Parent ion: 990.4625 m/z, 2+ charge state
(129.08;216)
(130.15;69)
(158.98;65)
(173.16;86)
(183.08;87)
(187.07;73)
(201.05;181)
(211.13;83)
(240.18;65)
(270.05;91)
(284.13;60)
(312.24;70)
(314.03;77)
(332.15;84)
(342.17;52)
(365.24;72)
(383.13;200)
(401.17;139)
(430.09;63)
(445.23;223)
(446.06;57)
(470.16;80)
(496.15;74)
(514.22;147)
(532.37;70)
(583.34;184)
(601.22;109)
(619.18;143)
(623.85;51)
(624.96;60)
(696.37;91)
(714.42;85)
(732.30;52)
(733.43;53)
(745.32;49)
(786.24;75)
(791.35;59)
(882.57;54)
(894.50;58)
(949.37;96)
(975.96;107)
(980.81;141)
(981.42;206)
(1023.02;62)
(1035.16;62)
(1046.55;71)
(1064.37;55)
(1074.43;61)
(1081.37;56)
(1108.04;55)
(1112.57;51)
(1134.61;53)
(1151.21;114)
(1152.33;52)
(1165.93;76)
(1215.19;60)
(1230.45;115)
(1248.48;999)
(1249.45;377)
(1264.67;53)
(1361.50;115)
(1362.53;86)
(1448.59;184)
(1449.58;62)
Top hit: TVMSLSLPSDGTGDSSPGSGK
Confidence: 99%
Could also be: none
Formula: C80H134N22O34S | Theoretical neutral mass: 1978.9154 Da | Mass error: -2.5 ppm | Intensity explained: 58% | Backbone bonds with an ion: 8 of 20 | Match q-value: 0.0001
Fragment matches:
(129.08;216) <y1-H2O>
(130.15;69) <?>
(158.98;65) <?>
(173.16;86) <a2>
(183.08;87) <b2-H2O>
(187.07;73) <y2-NH3>
(201.05;181) <b2>
(211.13;83) <?>
(240.18;65) <?>
(270.05;91) <?>
(284.13;60) <?>
(312.24;70) <?>
(314.03;77) <b3-H2O>
(332.15;84) <b3>
(342.17;52) <?>
(365.24;72) <?>
(383.13;200) <?>
(401.17;139) <b4-H2O>
(430.09;63) <?>
(445.23;223) <y5>
(446.06;57) <y5 M+1>
(470.16;80) <?>
(496.15;74) <?>
(514.22;147) <b5-H2O or y6-H2O>
(532.37;70) <?>
(583.34;184) <?>
(601.22;109) <b6-H2O or y7-H2O>
(619.18;143) <y7 or b6>
(623.85;51) <?>
(624.96;60) <?>
(696.37;91) <?>
(714.42;85) <b7-H2O>
(732.30;52) <b7>
(733.43;53) <?>
(745.32;49) <?>
(786.24;75) <?>
(791.35;59) <y9>
(882.57;54) <?>
(894.50;58) <?>
(949.37;96) <y11>
(975.96;107) <?>
(980.81;141) <?>
(981.42;206) <precursor-H2O++>
(1023.02;62) <?>
(1035.16;62) <?>
(1046.55;71) <?>
(1064.37;55) <y12>
(1074.43;61) <?>
(1081.37;56) <?>
(1108.04;55) <?>
(1112.57;51) <?>
(1134.61;53) <?>
(1151.21;114) <?>
(1152.33;52) <?>
(1165.93;76) <?>
(1215.19;60) <?>
(1230.45;115) <y14-H2O>
(1248.48;999) <y14>
(1249.45;377) <y14 M+1>
(1264.67;53) <?>
(1361.50;115) <y15>
(1362.53;86) <y15 M+1>
(1448.59;184) <y16 or b15>
(1449.58;62) <?>

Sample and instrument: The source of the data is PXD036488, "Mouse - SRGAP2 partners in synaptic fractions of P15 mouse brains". This sample is of Mus musculus origin. Proteolytic enzyme: trypsin. Run on Orbitrap Fusion, fragmented with HCD. Fragment tolerance: 0.5 m/z.